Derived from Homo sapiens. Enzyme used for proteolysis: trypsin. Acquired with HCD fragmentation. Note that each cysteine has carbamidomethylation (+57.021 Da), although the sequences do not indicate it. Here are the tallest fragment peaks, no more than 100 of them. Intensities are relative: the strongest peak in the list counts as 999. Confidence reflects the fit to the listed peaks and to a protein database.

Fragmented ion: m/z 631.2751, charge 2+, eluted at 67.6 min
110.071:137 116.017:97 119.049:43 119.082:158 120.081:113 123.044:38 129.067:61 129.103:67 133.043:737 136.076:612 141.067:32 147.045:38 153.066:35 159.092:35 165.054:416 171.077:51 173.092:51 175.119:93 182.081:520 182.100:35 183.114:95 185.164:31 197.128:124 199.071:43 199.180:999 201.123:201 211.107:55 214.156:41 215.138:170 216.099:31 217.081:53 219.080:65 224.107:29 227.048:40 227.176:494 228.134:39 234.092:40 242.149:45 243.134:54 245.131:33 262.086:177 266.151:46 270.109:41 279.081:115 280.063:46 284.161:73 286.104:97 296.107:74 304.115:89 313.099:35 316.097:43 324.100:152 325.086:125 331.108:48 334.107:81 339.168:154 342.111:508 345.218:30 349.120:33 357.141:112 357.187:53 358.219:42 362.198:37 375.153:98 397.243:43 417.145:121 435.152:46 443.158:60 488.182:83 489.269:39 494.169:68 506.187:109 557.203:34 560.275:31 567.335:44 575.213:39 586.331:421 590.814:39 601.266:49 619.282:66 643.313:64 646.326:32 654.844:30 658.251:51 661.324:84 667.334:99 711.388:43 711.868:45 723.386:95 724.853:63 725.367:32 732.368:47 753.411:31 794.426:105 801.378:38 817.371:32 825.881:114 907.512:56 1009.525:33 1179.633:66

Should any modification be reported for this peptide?
No, none to report.

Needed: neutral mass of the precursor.
The calculation (m/z − 1.00728) × 2 returns 1260.536 Da.

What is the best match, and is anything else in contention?
LIMSDTASTCY, 99%

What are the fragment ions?
* 199.180 = a2
* 133.043 = imm C(cam)
* 136.076 = imm Y
* 182.081 = y1
* 342.111 = y2
* 227.176 = b2
* 324.100 = y2-18
* 375.153 = int(SDTA)
* 286.104 = int(SDT-18)
* 304.115 = int(SDT)
* 661.324 = b6
* 334.107 = int(MSD)
* 643.313 = b6-18
* 443.158 = y3
* 331.108 = int(STC-18)
* 732.368 = b7
* 435.152 = int(MSDT)
* 316.097 = int(MSD-18)
* 358.219 = b3
* 801.378 = b8-18
* 349.120 = int(STC)
* 560.275 = b5